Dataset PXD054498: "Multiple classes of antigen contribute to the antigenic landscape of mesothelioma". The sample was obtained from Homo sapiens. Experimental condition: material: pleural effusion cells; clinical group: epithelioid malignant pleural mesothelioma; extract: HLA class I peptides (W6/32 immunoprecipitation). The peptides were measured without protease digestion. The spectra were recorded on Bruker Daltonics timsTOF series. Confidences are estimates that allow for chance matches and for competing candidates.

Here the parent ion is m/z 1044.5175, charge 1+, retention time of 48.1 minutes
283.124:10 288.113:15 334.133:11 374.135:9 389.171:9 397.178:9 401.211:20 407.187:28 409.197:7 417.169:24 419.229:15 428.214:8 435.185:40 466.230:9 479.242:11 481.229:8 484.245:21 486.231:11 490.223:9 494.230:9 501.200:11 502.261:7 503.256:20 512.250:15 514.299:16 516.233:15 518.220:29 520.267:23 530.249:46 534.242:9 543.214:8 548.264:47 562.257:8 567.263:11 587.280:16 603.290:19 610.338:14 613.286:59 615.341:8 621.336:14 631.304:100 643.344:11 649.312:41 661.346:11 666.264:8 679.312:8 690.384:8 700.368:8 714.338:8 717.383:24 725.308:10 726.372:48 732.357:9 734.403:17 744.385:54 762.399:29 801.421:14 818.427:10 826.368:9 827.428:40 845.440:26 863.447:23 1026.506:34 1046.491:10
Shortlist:
#1 TEGFITLTY, 0.99
Mods: none | Mass error: -7.0 ppm | Share of listed intensity explained: 49% | Bond coverage: 6 of 8 | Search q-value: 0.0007 | Protein match: Cation-independent mannose-6-phosphate receptor (IGF2R, P11717) | Position in protein: 1015-1023 | Precursor neutral mass: 1043.510 Da | Order taken from the database: T1-G3
Peak identities:
y2	283.124
y5	610.338
b3	288.113
b4	435.185
b5	548.264
b6	649.312
b7	762.399
b8	863.447
y4-18	479.242
b4-18	417.169
b5-18	530.249
b6-18	631.304
b7-18	744.385
b8-18	845.440
a4	407.187
a5	520.267
a7	734.403
precursor-18	1026.506
internal-EGF	334.133
internal-GFIT	419.229